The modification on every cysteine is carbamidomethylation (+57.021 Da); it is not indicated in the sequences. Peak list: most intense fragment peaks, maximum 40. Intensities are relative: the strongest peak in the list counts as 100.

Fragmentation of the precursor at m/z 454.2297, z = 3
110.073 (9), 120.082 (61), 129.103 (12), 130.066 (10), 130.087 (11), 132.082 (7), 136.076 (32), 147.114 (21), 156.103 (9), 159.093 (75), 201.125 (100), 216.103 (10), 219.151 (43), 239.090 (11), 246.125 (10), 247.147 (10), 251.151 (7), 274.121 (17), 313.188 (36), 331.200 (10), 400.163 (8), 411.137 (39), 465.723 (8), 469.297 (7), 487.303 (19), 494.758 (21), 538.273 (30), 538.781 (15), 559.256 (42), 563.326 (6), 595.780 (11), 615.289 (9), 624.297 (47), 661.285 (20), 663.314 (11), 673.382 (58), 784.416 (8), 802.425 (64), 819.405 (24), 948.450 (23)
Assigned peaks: 147.114 y1 | 331.200 y3 | 487.303 y4 | 673.382 y5 | 802.425 y6 | 494.758 y7²⁺ | 538.273 y8²⁺ | 624.297 y10²⁺ | 559.256 b5 | 129.103 y1-H2O | 130.087 y1-NH3 | 313.188 y3-H2O | 784.416 y6-H2O | 615.289 y10-H2O²⁺ | 246.125 int. SW-CO | 274.121 int. SW | 159.093 imm(W)
What it could be:
1. IGDSWEWRPSK, 99%
Modified residues: none
Chemical formula: C62H89N17O18
Calculated monoisotopic mass: 1359.6571 Da
Explained intensity: 50%
Protein: Ubiquitin-like-conjugating enzyme ATG10 (ATG10, Q9H0Y0)
Location: 26-36
Species: Homo sapiens
Observed mass: 1359.667 Da
Order not shown by the fragments: G2-D3, P9-S10

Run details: The sample is from Homo sapiens. Fragmentation method: HCD.